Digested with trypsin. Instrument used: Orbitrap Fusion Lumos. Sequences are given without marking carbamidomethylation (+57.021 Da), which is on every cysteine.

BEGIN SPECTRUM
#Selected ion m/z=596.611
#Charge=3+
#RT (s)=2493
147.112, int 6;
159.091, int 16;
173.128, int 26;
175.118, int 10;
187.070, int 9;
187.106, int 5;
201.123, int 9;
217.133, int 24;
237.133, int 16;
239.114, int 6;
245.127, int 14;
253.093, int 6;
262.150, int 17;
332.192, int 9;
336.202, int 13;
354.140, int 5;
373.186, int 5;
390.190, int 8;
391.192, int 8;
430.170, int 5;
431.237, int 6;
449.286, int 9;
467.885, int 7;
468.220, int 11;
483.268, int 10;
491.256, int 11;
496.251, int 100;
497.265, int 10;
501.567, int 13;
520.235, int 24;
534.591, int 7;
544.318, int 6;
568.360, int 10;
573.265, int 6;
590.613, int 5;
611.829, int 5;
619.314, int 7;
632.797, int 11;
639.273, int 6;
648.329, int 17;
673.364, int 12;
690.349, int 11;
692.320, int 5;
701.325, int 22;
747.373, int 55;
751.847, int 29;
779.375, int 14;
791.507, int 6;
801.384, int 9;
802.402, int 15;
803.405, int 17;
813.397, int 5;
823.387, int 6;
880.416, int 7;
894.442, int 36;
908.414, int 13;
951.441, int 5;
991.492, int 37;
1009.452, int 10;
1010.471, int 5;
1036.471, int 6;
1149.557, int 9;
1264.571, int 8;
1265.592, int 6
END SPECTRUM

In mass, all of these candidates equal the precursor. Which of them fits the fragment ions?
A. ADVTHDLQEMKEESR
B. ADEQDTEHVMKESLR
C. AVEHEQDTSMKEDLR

Candidate A, ADVTHDLQEMKEESR. Matched fragment ions of the b and y series: 19 for A, 3 for B and 1 for C.

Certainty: 99%
Marked peaks: {"y1": 175.118, "b2": 187.070, "y2-NH3": 245.127, "y2": 262.150, "internal THD": 354.140, "y3-H2O": 373.186, "y6++": 390.190, "y3": 391.192, "y12+++": 501.567, "y4": 520.235, "y13+++": 534.591, "precursor-H2O+++": 590.613, "y10++": 632.797, "b6": 639.273, "y5": 648.329, "y11-H2O++": 692.320, "y11++": 701.325, "y12++": 751.847, "y6": 779.375, "y13++": 801.384, "b8": 880.416, "y7": 908.414, "b9": 1009.452, "y8": 1036.471, "y9": 1149.557, "y10": 1264.571}